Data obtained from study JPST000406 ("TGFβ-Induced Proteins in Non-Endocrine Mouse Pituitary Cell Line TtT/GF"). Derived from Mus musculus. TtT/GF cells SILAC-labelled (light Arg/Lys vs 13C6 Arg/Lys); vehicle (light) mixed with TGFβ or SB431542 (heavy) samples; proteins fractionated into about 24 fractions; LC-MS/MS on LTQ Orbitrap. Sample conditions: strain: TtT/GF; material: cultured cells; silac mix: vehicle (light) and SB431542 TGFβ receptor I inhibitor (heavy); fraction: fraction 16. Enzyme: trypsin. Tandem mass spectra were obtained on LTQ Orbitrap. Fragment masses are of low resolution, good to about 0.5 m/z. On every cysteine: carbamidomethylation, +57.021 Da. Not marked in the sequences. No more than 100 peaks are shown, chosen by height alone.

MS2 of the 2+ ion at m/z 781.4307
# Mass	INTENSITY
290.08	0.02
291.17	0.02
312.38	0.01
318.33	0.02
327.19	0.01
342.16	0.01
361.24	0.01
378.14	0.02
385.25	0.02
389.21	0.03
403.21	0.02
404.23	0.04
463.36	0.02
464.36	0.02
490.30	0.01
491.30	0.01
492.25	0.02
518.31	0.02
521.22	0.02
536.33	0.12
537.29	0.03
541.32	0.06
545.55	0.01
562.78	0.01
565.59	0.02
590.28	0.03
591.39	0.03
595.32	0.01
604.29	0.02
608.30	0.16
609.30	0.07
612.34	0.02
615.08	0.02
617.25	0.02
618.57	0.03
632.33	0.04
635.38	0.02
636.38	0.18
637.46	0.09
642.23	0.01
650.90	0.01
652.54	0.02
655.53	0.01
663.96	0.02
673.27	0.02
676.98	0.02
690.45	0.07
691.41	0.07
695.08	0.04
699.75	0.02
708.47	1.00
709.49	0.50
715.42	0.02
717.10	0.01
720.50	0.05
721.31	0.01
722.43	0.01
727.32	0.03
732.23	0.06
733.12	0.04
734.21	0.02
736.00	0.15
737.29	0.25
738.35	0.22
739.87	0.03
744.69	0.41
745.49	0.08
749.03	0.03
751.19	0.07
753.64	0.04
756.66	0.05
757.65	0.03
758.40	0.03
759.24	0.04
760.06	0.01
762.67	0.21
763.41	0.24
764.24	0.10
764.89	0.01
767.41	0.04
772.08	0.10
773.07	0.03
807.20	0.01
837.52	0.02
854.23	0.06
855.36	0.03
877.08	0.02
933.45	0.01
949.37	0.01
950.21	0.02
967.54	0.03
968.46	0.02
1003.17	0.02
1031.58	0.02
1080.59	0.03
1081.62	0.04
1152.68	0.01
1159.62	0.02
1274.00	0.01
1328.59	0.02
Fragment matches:
404.23  y3 +NDR
541.32  y4 +H
612.34  y5 +A
967.54  y8 +LNQ
1080.59  y9 +L
708.47  b7
690.45  b7-H2O
772.08  precursor-H2O++
709.49  b7 13C
968.46  y8 13C
Peptide call: VPLTALLNQAHNDR
ID confidence: 99%
PTMs: none | Calculated monoisotopic mass: 1560.8372 Da | Error: +6.1 ppm | Intensity explained: 31% | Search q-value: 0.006 | Organism: Mus musculus